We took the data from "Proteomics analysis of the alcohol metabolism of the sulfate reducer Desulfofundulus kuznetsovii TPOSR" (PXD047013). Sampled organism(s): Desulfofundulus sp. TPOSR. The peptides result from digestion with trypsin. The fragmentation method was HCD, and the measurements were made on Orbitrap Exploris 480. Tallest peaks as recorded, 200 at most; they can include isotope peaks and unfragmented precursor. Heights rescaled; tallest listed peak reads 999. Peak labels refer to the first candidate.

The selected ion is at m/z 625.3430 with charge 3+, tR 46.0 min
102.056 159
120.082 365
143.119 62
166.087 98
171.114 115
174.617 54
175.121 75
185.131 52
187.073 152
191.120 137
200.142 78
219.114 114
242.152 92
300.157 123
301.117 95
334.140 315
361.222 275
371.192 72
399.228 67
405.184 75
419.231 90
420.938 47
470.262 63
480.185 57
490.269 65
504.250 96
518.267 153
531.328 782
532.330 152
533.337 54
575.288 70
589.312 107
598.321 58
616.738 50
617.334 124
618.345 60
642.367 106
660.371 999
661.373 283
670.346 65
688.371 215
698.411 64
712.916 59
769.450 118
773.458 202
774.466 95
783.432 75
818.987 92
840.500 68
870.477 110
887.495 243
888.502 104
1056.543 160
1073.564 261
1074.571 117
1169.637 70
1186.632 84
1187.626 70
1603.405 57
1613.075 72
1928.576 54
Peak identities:
175.121: y1
361.222: y3
531.328: y5
660.371: y6
773.458: y7
887.495: y8
1073.564: y10
219.114: b2
334.140: b3
518.267: b5
617.334: b6
688.371: b7
642.367: y6-18
870.477: y8-17
1056.543: y10-17
1169.637: y11-17
191.120: a2
490.269: a5
143.119: internal AV-28
171.114: internal AV
185.131: internal IA
187.073: internal AD
242.152: internal AVA
300.157: internal ADI
301.117: internal GEN
371.192: internal ADIA
399.228: internal DIAV
102.056: Imm-E
120.082: Imm-F
532.330: y5 iso1
533.337: y5 iso2
661.373: y6 iso1
774.466: y7 iso1
888.502: y8 iso1
1074.571: y10 iso1
Interpretation: FADIAVALGENIEGLSVR [99%]
Mods: none; Monoisotopic mass: 1872.9945 Da; Precursor error: +6.7 ppm; Bond coverage: 12 of 17; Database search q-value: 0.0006; From protein: Iron-containing alcohol dehydrogenase (GFC01_00315, A0A6N7IMC2); Measured neutral mass: 1873.007 Da; Residues the ladder does not order: F1-A2, I4-A5, G9-E10, G14-L15, S16-V17